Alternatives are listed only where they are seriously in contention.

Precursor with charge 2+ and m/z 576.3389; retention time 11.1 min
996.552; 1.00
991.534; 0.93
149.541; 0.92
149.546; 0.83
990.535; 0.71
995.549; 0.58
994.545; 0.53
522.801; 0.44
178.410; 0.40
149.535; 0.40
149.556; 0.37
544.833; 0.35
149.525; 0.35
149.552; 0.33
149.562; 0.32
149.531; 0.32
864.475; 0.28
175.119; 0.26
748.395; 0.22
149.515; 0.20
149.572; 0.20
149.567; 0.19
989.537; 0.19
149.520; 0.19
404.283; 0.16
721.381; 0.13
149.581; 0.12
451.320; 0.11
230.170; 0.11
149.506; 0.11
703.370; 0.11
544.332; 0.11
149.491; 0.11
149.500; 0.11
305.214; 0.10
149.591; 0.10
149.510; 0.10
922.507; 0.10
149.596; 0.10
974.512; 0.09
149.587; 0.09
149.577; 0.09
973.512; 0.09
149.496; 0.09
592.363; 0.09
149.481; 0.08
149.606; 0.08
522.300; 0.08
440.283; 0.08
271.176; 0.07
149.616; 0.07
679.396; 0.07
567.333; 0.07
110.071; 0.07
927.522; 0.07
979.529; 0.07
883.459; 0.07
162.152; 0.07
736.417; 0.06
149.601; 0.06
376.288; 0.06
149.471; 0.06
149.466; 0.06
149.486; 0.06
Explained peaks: 175.119 (y1), 748.395 (y7), 404.283 (b1), 592.363 (b3), 679.396 (b4), 736.417 (b5), 864.475 (b6), 271.176 (y2-17), 376.288 (a1), 567.333 (precursor-18^2), 305.214 (whole tag)
ID: [+304.2071]-VSTSGQIR
ID confidence: high, 90%
Molecular formula: C42[13C]7H87N13[15N]2O16
Monoisotopic mass: 1150.6631 Da
Mass error: +0.1 ppm
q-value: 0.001
Neutral mass: 1150.663 Da
Stretches of unproven order: S2-T3

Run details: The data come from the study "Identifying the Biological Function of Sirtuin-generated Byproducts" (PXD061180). Sample: Homo sapiens. Recorded for this sample: strain: HCT116; material: cell lysate; extract: soluble fraction after 48-58 °C heat gradient; multiplexed treatments: water control, O-acetyl-ADP-ribose, ADP-ribose, nicotinamide, NAD, AMP (1 mM each). The protease used was trypsin. Data were collected with HCD fragmentation on Orbitrap Fusion Lumos.